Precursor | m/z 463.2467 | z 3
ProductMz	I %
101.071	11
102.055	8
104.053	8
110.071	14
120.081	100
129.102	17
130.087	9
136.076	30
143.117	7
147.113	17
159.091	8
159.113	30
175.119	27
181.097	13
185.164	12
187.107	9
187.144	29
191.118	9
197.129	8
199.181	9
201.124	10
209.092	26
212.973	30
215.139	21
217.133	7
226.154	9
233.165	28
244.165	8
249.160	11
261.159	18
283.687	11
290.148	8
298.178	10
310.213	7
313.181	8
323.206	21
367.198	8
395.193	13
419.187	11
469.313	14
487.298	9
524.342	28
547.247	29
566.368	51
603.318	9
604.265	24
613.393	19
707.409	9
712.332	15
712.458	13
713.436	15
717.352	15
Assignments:
mz,ion
101.071,Q immonium
102.055,E immonium
104.053,M immonium
175.119,y(1)
181.097,b(2)-H2O
290.148,y(2)
298.178,b(3)
419.187,y(3)
524.342,b(5)
547.247,y(4)
604.265,y(5)
717.352,y(6)
Peptide: TPVLLM[Oxidation]LGQEDR (secure)
Theoretical neutral mass: 1386.7177 Da; Error: +0.4 ppm; Intensity explained: 22%; Backbone bonds with an ion: 8 of 11; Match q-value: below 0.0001; Precursor neutral mass: 1386.718 Da

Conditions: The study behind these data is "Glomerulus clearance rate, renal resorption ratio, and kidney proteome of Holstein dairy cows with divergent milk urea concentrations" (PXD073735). Source species: Bos taurus. The protease here was trypsin. Measured on Q Exactive HF.